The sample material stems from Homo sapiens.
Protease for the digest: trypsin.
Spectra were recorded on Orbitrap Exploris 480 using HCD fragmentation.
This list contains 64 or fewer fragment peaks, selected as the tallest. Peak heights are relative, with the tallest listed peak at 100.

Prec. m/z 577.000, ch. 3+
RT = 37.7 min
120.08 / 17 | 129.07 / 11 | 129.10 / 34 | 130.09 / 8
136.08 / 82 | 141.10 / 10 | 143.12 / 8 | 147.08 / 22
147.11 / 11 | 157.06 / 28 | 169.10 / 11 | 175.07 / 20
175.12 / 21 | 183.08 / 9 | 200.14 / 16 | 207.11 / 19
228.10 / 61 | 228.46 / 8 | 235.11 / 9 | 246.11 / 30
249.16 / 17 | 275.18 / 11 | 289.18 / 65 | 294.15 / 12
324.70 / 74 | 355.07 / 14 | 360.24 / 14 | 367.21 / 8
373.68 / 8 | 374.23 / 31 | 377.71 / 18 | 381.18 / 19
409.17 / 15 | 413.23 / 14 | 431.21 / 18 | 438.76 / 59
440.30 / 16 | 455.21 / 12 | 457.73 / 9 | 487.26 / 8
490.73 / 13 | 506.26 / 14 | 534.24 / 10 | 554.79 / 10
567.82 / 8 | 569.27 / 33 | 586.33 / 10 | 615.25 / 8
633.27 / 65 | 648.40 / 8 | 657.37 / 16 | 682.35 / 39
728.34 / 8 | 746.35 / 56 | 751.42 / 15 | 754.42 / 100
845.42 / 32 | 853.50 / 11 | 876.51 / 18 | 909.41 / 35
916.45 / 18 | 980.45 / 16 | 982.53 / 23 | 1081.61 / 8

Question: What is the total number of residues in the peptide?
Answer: 16 residues in total.

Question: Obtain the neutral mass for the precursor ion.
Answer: 1727.978 Da, obtained as 3 × (m/z − 1.00728).

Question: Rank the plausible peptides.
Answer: RIVAHAVEVPAVQSPR, 99%

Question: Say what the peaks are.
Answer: 175.12 = y1 | 289.18 = b5^2 | 324.70 = b6^2 | 374.23 = b7^2 | 377.71 = y7^2 | 438.76 = b8^2 | 440.30 = b4 | 487.26 = y4 | 567.82 = y11-H2O^2 | 586.33 = y5 | 648.40 = b6 | 657.37 = y6 | 754.42 = y7 | 853.50 = y8 | 876.51 = b8 | 982.53 = y9 | 1081.61 = y10

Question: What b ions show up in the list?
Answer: b4, b5, b6, b7 and b8.

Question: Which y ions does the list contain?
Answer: y1, y4, y5, y6, y7, y8, y9 and y10.